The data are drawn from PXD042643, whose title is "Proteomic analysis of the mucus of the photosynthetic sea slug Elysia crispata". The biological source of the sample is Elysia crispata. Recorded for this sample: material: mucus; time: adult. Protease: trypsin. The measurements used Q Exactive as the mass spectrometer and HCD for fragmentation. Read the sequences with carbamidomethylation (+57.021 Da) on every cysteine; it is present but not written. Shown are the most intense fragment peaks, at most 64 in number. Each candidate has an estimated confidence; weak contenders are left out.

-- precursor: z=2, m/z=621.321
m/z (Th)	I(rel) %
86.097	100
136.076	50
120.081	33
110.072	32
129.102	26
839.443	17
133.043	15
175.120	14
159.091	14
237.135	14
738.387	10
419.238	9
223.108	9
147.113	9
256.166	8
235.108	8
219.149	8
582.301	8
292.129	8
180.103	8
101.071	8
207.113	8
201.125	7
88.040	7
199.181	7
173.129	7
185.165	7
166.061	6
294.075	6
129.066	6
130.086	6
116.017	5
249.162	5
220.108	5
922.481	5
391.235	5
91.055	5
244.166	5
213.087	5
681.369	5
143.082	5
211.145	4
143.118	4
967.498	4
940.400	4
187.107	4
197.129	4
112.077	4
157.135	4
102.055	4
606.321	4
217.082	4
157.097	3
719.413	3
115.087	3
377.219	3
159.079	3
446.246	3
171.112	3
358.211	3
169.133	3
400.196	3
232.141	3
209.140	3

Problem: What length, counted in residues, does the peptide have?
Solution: Residue count: 11.

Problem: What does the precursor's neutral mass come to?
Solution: 1240.627 Da. Working: subtract the proton mass 1.00728 from the m/z, then multiply by 2.

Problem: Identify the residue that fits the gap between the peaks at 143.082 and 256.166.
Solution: A difference of 113.084 is observed; it matches leucine or isoleucine (L/I), residue mass 113.084.

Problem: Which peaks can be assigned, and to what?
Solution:
175.120  y1
419.238  y3
582.301  y4
839.443  y7
143.082  b2
256.166  b3
922.481  y8-CH4SO
115.087  a2
143.118  GL-CO internal
171.112  GL internal
86.097  imm. L/I
120.081  imm. F
136.076  imm. Y

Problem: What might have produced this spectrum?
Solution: {"AALM[Oxidation]SGLYPFR": 0.99}

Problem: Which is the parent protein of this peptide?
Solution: Sulfatase N-terminal domain-containing protein (RRG08_004789, A0AAE1B921), residues 98 to 108; the same sequence is also encoded elsewhere (other genes: 1).

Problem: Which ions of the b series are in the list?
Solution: b2 and b3.